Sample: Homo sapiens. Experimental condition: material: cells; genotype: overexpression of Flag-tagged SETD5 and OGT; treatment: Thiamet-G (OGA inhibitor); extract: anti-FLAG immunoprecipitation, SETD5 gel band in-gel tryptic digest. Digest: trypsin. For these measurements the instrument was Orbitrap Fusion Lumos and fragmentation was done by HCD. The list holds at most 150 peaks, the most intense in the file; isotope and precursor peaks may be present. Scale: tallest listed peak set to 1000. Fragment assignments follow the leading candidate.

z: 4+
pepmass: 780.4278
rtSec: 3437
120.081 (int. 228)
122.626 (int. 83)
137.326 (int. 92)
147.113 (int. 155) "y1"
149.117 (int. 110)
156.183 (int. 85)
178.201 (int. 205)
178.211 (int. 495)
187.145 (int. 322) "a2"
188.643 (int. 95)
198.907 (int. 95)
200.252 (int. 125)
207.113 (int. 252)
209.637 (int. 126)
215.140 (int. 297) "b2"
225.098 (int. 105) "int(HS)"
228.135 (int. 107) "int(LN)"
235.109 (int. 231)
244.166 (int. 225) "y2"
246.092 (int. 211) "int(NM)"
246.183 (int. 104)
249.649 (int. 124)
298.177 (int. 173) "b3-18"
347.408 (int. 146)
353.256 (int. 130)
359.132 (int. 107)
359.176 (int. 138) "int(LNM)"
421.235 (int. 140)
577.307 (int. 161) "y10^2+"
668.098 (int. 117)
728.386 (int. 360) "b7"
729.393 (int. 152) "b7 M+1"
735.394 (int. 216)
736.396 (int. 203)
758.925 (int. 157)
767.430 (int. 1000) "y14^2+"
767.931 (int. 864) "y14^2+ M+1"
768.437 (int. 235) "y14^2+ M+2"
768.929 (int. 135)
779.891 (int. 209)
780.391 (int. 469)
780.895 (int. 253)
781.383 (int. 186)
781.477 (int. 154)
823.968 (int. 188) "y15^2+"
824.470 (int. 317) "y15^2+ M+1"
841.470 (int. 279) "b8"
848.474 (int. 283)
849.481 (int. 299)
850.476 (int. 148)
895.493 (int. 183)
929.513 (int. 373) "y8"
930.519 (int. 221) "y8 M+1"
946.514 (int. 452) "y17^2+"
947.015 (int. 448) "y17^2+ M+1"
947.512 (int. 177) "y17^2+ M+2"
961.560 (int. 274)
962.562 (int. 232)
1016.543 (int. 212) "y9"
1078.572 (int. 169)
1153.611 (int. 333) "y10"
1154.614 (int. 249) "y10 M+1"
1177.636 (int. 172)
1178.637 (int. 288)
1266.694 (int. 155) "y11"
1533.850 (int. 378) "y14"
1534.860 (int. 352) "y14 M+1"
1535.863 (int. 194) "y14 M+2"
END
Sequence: ITTDPTVLATTLNMLPGLIHSPLIC[Carbamidomethyl]TTPK
Estimated confidence: high
Alternatives: none found
Error: +0.1 ppm
Explained intensity: 55%
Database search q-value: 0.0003
Organism: Homo sapiens
Order taken from the database: I1-T2, T3-V7, A9-L12, N13-M14, P16-L18, P22-T27
Probably co-isolated: SFFSEIISSISDVK (2+), giving b2 235.109, y2 246.183, y7 735.394, y8 848.474, y9 961.560, y11 1177.636